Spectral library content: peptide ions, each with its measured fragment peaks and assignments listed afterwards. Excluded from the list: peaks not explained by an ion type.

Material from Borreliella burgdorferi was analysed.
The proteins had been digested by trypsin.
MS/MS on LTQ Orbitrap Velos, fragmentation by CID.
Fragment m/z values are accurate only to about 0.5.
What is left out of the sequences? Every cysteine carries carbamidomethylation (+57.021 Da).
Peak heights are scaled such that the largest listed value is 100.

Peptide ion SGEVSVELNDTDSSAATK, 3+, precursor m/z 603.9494
274.2:16 (b3)
373.3:26 (b4 or y4-NH3)
477.4:15 (y5)
505.2:31 (y10²⁺)
541.3:42 (b6-H2O)
557.3:12 (b11-H2O²⁺)
559.2:58 (b6)
560.3:15 (b6 M+1)
561.8:63 (y11²⁺)
564.2:33 (y6)
566.4:49 (b11²⁺)
623.8:14 (b12²⁺)
626.4:100 (y12²⁺)
667.2:50 (b13²⁺)
670.2:18 (b7-H2O)
675.8:16 (y13²⁺)
679.3:50 (y7)
680.3:14 (y7 M+1)
688.4:43 (b7)
719.6:62 (y14²⁺)
769.1:29 (y15²⁺)
780.4:19 (y8)
801.6:20 (b8)
832.3:14 (b17²⁺)
895.4:16 (y9)
Confidence: confident

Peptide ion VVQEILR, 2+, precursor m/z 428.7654
171.1:14 (a2)
175.1:6 (y1)
199.1:18 (b2)
288.3:7 (y2)
320.9:17 (y5-H2O²⁺)
327.3:10 (b3)
329.8:38 (y5²⁺)
401.4:11 (y3)
402.2:3 (y3 M+1)
419.5:18 (parent-H2O²⁺)
530.3:22 (y4)
531.4:4 (y4 M+1)
569.3:5 (b5)
658.4:100 (y5)
659.4:22 (y5 M+1)
682.4:5 (b6)
Confidence: confident